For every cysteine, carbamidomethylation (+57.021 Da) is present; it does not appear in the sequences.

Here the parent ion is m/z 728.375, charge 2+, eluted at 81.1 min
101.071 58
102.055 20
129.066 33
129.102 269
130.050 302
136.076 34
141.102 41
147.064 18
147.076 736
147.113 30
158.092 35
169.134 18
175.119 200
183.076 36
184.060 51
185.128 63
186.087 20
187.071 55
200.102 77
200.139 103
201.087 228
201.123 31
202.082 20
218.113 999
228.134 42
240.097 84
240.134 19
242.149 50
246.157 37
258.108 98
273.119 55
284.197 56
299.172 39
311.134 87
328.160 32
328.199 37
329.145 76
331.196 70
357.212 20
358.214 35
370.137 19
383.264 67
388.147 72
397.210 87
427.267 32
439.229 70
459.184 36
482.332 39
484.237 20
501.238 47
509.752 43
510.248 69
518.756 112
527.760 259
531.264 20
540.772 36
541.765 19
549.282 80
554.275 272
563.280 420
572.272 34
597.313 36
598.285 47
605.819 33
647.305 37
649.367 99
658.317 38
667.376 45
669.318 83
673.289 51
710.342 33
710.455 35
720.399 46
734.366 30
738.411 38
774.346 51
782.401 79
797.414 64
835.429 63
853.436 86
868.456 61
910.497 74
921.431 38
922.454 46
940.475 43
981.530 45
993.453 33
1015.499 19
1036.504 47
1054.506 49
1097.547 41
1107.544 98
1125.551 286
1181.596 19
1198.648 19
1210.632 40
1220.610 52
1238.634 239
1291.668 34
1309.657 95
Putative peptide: EQAKPIADSNAIAQ [0.99]
Bonds covered: 10 of 13
Neutral mass: 1454.735 Da
Stretches of unproven order: E1-Q2, K4-I6
Peak assignments:
218.113  y2
147.076  y1
563.280  b11++
130.050  y1-NH3
1125.551  b11
554.275  b11-H2O++
527.760  b10++
1238.634  b12
201.087  y2-NH3
518.756  b10-H2O++
200.139  internal-AK
649.367  b6-H2O
258.108  b2
1107.544  b11-H2O
311.134  b3-H2O
397.210  internal-PIAD
853.436  b8
240.097  b2-H2O
200.102  y2-H2O
329.145  b3
388.147  internal-ADSN
331.196  y3
439.229  b4-H2O
835.429  b8-H2O
185.128  internal-IA
101.071  Q immonium
273.119  internal-SNA
187.071  internal-AD
1054.506  b10
1036.504  b10-H2O
598.285  internal-PIADSN
720.399  b7-H2O
922.454  b9-H2O
667.376  b6
940.475  b9
1210.632  a12
299.172  internal-NAI
738.411  b7
328.199  internal-QAK
158.092  internal-NA-CO
1291.668  b13-H2O
129.066  y1-H2O
186.087  internal-NA
102.055  a1
202.082  internal-SN
484.237  internal-PIADS
1198.648  y12

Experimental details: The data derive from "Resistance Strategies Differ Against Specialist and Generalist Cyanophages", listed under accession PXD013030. Experimental condition: organism: Synechococcus; treatment: cyanophage infection. The protease used was trypsin. Note that the data were acquired on Q Exactive with HCD fragmentation.